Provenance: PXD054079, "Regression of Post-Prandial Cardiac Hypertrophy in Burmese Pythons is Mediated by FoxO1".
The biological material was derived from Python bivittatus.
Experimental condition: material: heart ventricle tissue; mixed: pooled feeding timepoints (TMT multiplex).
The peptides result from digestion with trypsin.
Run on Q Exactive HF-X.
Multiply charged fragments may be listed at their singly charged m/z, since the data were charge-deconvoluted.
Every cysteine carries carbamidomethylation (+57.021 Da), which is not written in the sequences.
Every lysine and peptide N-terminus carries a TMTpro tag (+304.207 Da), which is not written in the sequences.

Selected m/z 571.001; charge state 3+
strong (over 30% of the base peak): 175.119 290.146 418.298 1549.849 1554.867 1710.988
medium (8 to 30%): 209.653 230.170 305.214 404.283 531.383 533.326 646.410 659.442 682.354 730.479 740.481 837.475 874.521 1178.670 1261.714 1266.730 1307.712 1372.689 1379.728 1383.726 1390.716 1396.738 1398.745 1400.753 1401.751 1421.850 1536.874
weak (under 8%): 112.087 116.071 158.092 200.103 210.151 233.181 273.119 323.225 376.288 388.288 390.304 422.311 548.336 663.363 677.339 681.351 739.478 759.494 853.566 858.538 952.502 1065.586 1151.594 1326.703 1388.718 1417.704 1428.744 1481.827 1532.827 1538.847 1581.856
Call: VEIIDKDDR, probability 99%
PTMs: only the fixed ones | Monoisotopic mass: 1709.9809 Da | Explained intensity: 44% | Bond coverage: 7 of 8 | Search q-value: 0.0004 | Precursor neutral mass: 1709.981 Da | Residues whose order the peaks leave open: K6-D7
Assigned peaks:
  175.119 y1
  290.146 y2
  837.475 y4
  952.502 y5
  1065.586 y6
  1178.670 y7
  1307.712 y8
  404.283 b1
  533.326 b2
  646.410 b3
  759.494 b4
  874.521 b5
  1421.850 b7
  1536.874 b8
  158.092 y1-NH3
  273.119 y2-NH3
  376.288 a1
  1710.988 precursor
  663.363 DKD internal
  112.087 imm R-NH3
  305.214 cleaved tag